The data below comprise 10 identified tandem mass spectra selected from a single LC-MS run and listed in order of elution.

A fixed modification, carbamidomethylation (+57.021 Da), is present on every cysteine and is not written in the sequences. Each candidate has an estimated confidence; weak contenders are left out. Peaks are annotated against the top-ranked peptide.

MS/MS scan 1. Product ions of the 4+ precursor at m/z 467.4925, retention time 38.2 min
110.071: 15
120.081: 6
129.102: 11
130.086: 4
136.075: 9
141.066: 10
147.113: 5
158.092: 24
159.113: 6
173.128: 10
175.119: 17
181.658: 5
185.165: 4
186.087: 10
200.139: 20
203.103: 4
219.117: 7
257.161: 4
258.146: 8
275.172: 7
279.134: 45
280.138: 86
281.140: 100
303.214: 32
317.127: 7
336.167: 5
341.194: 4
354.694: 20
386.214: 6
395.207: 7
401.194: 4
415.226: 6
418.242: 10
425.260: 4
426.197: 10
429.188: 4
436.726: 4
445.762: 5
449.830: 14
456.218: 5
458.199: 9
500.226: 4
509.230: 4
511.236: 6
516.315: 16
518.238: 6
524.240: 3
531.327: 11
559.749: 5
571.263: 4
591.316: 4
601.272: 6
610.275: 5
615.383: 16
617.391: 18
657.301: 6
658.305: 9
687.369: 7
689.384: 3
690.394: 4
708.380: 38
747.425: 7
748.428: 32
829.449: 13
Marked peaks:
y1 +R: 175.119
y2 +K: 303.214
y3 +D: 418.242
y4 +L: 531.327
b4: 429.188
b5 +A: 500.226
b6 +A: 571.263
b10^2+: 518.238
y1-17: 158.092
y4-18^2+: 257.161
y10-18^2+: 591.316
b10-18^2+: 509.230
b11-18^2+: 559.749
b12-18^2+: 610.275
a4: 401.194
imm H: 110.071
imm Y: 136.075
Peptide matches:
  AGYHAAPHTETTVLDKR 99%
Molecular formula: C81H127N25O26 | Theoretical neutral mass: 1865.9384 Da | Explained intensity: 20% | Protein: Cation-transporting P-type ATPase B (ctpB, P9WPT9)

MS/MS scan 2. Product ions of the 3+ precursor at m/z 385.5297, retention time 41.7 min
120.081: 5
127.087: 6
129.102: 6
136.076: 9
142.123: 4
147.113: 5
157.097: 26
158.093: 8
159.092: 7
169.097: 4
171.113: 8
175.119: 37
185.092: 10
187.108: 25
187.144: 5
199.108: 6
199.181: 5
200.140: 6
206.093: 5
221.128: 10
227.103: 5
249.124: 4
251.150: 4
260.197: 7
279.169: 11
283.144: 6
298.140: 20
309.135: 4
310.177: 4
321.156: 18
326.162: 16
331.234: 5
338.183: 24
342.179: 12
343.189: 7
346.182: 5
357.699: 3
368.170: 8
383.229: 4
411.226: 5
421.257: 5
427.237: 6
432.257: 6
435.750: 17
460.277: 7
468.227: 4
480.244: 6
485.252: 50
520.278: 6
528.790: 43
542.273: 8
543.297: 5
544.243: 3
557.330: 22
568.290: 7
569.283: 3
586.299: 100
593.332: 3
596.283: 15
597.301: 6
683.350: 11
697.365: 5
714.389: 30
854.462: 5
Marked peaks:
y1 +R: 175.119
y3 +GN: 346.182
b2 +HI: 251.150
b4 +AV: 421.257
y1-17: 158.093
Peptide matches:
  HIAVLCDGNR 90%
Molecular formula: C47H79N17O15S | Theoretical neutral mass: 1153.5662 Da | Explained intensity: 8% | Protein: (2Z,6E)-farnesyl diphosphate synthase (Rv1086, P9WFF5)

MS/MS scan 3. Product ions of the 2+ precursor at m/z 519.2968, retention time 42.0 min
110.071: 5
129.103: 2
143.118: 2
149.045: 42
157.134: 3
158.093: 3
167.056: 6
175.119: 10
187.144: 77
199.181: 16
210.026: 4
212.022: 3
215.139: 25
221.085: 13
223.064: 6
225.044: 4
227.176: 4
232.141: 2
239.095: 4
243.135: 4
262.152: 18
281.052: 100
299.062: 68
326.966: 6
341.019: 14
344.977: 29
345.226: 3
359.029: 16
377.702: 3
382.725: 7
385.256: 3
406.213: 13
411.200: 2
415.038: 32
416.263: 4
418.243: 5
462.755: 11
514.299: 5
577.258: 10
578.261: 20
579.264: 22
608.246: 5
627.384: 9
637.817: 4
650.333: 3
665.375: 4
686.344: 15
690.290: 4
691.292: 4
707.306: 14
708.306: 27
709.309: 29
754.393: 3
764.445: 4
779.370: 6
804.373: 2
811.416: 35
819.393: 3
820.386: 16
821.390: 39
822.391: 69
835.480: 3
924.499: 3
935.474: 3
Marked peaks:
y1 +R: 175.119
y2 +G: 232.141
y3 +L: 345.226
y4 +A: 416.263
y8: 754.393
y8^2+: 377.702
y9 +G: 811.416
y9^2+: 406.213
y10 +L: 924.499
y10^2+: 462.755
b2 +LL: 227.176
y1-17: 158.093
a2: 199.181
imm H: 110.071
Peptide matches:
  LLGGGSHALGR 90%
Molecular formula: C44H76N16O13 | Theoretical neutral mass: 1036.5778 Da | Explained intensity: 12% | Protein: Protein PhoH2 (phoH2, O53443)

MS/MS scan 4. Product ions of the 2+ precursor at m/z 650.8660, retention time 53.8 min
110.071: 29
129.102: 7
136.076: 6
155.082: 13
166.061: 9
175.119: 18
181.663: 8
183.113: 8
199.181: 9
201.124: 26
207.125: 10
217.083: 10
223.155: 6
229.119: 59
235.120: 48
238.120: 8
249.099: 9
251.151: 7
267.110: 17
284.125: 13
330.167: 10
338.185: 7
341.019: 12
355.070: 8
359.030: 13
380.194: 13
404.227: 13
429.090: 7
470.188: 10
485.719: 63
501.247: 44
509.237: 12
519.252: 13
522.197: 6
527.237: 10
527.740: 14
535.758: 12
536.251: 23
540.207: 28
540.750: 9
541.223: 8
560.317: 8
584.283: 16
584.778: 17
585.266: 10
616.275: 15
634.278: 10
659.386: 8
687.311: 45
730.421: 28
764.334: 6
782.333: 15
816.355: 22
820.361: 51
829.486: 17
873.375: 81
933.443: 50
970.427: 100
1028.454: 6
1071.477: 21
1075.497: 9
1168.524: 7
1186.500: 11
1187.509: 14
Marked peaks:
y1 +R: 175.119
y6: 560.317
y7 +V: 659.386
y8 +A: 730.421
y9 +V: 829.486
b2 +LD: 229.119
a2: 201.124
Peptide matches:
  LDDKVAVITGGGR 90%
Molecular formula: C55H97N17O19 | Theoretical neutral mass: 1299.7147 Da | Explained intensity: 13% | Protein: Uncharacterized oxidoreductase Rv0927c (Rv0927c, P9WGQ5)
Apparently also in the isolation window: IDTPGEADYYR [z=2] - b3 330.167, y2 338.185, y3 501.247, y4 616.275, y5 687.311, y6 816.355, y7 873.375, y8 970.427, y9 1071.477, y10 1186.500

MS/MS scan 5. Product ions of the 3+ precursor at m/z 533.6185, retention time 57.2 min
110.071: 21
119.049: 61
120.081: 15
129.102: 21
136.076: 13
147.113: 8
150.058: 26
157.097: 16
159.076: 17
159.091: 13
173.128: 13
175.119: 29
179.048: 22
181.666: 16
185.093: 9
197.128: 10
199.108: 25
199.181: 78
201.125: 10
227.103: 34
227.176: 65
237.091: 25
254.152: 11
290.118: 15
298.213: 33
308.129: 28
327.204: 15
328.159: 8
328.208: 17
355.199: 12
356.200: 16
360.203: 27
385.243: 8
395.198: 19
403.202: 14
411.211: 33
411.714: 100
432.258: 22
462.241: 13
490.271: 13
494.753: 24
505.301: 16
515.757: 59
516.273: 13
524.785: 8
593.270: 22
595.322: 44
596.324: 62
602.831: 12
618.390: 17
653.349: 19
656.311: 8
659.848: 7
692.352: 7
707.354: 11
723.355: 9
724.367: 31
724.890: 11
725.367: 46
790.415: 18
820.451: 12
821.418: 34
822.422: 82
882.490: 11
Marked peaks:
y1 +R: 175.119
y6^2+: 360.203
y11^2+: 602.831
y12^2+ +T: 653.349
b2 +GV: 157.097
b4 +HT: 395.198
a2: 129.102
imm H: 110.071
imm F: 120.081
Peptide matches:
  GVHTVIASDFSPGRR 90%
Molecular formula: C69H111N23O21 | Theoretical neutral mass: 1597.8325 Da | Explained intensity: 12% | Protein: Possible dehydrogenase (Rv3726, O69693)

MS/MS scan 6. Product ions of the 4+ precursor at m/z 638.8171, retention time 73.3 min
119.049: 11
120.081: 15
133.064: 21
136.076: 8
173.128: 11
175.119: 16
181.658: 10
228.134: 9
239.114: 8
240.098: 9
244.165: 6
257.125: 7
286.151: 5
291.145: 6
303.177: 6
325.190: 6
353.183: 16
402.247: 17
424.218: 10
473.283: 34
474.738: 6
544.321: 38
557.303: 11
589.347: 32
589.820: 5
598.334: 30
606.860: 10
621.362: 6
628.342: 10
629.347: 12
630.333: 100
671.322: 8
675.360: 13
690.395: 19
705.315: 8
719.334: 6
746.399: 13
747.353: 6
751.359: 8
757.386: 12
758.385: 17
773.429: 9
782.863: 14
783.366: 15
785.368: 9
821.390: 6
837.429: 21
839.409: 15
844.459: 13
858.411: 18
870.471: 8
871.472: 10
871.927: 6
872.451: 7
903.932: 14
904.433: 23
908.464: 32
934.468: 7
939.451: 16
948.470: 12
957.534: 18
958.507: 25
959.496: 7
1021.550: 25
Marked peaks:
y1 +R: 175.119
y2 +Q: 303.177
y3 +V: 402.247
y4 +A: 473.283
y5 +A: 544.321
y6 +M: 675.360
y7 +A: 746.399
b6: 671.322
b14^2+: 747.353
b15^2+ +A: 782.863
b16^2+ +I: 839.409
b17^2+ +E: 903.932
b18^2+ +A: 939.451
y2-17: 286.151
y8-17: 858.411
imm Y: 136.076
b15^2+ iso1: 783.366
b17^2+ iso1: 904.433
Peptide matches:
  AYLDHAATTPM(ox)HPAAIEAMAAVQR 90%
Molecular formula: C110H174N32O34S2 | Theoretical neutral mass: 2551.2312 Da | Explained intensity: 30% | Protein: IscS-like cysteine desulfurase (iscS, P9WQ71)
Apparently also in the isolation window: GGGFSLEAPEGVR [z=2] - y5 557.303, y6 628.342, b8 719.334, y7 757.386, y8 870.471

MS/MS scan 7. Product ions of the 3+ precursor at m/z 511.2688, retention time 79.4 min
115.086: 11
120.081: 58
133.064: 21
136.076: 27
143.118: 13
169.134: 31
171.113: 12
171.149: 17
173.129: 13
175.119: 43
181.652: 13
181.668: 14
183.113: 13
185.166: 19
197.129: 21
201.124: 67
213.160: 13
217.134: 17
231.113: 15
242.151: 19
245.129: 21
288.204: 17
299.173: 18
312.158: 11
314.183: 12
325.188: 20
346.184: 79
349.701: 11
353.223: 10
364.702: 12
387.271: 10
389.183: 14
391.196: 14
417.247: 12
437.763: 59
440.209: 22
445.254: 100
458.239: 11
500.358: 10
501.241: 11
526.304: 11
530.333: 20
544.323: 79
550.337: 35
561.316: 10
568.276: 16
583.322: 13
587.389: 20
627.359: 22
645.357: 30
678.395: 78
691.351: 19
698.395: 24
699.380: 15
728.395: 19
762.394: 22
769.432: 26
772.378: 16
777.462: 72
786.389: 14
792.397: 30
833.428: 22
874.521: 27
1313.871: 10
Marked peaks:
y1 +R: 175.119
y3 +GN: 346.184
y4 +V: 445.254
y5 +V: 544.323
y6 +M(ox): 691.351
y7 +A: 762.394
y8 +A: 833.428
y6-64: 627.359
y7-64: 698.395
y8-64: 769.432
b3-18: 312.158
b6-18: 568.276
int(AGI): 242.151
Peptide matches:
  ESLQAGIAAM(ox)VVGNR 99%
Molecular formula: C63H110N20O22S | Theoretical neutral mass: 1530.7824 Da | Explained intensity: 31% | Protein: Methionine aminopeptidase 1 (map-1, P9WK21)
Apparently also in the isolation window: DIM(ox)DLLER [z=2] - y3 417.247, y4 530.333, y5 645.357, y6 792.397

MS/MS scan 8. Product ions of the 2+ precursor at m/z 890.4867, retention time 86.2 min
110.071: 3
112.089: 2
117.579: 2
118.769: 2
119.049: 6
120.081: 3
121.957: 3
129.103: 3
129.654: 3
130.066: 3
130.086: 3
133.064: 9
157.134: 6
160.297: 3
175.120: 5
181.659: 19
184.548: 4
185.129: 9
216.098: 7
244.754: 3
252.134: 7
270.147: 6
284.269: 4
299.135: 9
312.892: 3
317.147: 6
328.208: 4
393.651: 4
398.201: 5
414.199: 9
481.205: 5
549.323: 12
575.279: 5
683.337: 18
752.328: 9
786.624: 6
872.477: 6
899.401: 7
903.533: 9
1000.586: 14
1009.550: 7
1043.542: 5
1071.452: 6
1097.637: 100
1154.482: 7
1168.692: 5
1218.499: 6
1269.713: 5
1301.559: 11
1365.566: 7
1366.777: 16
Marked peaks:
y8: 903.533
y9 +P: 1000.586
y10 +P: 1097.637
y10^2+: 549.323
y12 +TA: 1269.713
y13 +P: 1366.777
b2 +LA: 185.129
b4 +ND: 414.199
b7 +PTA: 683.337
y1-18: 129.103
y1-17: 130.086
a2: 157.134
int(PPG): 252.134
int(PTA): 270.147
imm F: 120.081
Peptide matches:
  LANDPTAPPPGQLTFIK 90%
Molecular formula: C82H130N20O24 | Theoretical neutral mass: 1778.9567 Da | Explained intensity: 52% | Protein: SL1278 acyltransferase Chp1 (chp1, O07801)

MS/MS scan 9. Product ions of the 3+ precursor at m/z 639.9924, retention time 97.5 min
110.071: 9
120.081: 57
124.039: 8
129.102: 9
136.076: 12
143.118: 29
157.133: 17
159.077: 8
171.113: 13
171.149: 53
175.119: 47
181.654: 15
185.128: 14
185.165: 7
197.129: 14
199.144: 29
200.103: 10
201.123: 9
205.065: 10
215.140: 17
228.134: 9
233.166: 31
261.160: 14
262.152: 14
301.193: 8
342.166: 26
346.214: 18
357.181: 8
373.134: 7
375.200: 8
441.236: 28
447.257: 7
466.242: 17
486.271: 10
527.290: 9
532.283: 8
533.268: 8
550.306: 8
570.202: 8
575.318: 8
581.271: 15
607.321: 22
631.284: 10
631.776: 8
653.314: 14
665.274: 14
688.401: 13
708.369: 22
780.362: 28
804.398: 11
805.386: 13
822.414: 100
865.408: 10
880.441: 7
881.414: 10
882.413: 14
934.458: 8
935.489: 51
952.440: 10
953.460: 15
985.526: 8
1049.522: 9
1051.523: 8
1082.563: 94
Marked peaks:
y4: 447.257
y5 +Q: 575.318
y6 +L: 688.401
y9 +DM(ox)V: 1049.522
b2 +AV: 171.113
b4 +AD: 357.181
y1-18: 129.102
y16-18^2+: 865.408
a2: 143.118
Peptide matches:
  AVADADVNIDM(ox)VLQNVSK 90%
Molecular formula: C80H136N22O30S | Theoretical neutral mass: 1916.9513 Da | Explained intensity: 9% | Protein: Aspartokinase (ask, P9WPX3)
Apparently also in the isolation window: GM(ox)LTLFEGVATGAADGYAR [z=3] - y1 175.119, b2 205.065, y4 466.242, b5 532.283, y5 581.271, y8 780.362, y9 881.414, y11 1051.523

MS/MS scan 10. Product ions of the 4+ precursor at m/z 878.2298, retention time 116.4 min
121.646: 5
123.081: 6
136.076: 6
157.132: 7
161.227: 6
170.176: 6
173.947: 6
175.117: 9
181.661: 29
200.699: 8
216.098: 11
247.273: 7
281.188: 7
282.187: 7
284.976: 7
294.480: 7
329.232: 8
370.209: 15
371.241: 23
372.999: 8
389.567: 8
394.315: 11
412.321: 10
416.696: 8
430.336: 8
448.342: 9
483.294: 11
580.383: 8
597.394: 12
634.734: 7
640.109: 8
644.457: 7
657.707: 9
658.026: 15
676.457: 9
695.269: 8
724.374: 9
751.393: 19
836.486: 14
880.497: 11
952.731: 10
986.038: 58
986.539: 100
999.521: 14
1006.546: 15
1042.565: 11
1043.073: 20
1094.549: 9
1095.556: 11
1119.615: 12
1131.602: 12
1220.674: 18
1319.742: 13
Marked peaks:
y1 +R: 175.117
y3 +PV: 371.241
y7: 751.393
y10 +AAI: 1006.546
y11 +L: 1119.615
y12 +T: 1220.674
y13 +V: 1319.742
y17^2+: 836.486
y20^2+ +PDS: 986.038
y20^3+: 657.707
y21^2+ +I: 1042.565
b4: 370.209
b5 +I: 483.294
b10: 999.521
b11-17: 1095.556
y20^2+ iso1: 986.539
y21^2+ iso1: 1043.073
Peptide matches:
  LGQAIATEQSLSQVIPDSPAALVTLAAIHAGDPVR 90%
Molecular formula: C154H257N43O50 | Theoretical neutral mass: 3508.8889 Da | Explained intensity: 54% | Protein: Possible transcriptional regulatory protein (Rv0339c, O33269)

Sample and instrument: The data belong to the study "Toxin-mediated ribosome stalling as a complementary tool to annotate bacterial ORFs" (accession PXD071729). The sample is from Mycobacterium tuberculosis H37Rv. The digest was prepared with trypsin. Data acquired on Orbitrap Eclipse.